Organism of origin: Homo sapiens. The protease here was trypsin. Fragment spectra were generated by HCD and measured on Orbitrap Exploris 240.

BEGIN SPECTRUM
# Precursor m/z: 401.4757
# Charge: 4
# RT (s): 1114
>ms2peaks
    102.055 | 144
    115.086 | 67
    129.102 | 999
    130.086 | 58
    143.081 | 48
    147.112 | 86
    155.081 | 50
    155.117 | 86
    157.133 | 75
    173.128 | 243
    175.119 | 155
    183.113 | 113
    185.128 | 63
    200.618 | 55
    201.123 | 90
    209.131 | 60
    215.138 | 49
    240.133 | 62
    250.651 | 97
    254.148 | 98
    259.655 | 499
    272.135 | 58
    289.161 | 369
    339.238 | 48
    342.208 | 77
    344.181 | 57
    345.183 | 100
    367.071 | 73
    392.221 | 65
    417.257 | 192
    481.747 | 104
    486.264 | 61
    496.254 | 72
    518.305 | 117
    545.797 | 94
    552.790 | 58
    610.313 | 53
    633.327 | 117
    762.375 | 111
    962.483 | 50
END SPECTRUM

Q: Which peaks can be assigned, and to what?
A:
175.119 y1
289.161 y2
417.257 y3
209.131 y3++
518.305 y4
259.655 y4++
633.327 y5
762.375 y6
962.483 y8
481.747 y8++
545.797 y9++
610.313 y10++
272.135 y2-NH3
200.618 y3-NH3++
250.651 y4-H2O++
183.113 b2-NH3
254.148 b3-NH3
115.086 int. AA-CO
143.081 int. AA
157.133 int. AL-CO
173.128 int. SL-CO
185.128 int. AL
201.123 int. SL
102.055 immonium E

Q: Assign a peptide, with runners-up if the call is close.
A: KAALEKSLEDTKNR
Estimated probability: 0.99
Other contenders: none in contention

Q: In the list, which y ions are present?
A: y1, y2, y3, y4, y5, y6, y8, y9 and y10.

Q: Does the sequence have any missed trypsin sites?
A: 3, namely after K1, K6 and K12.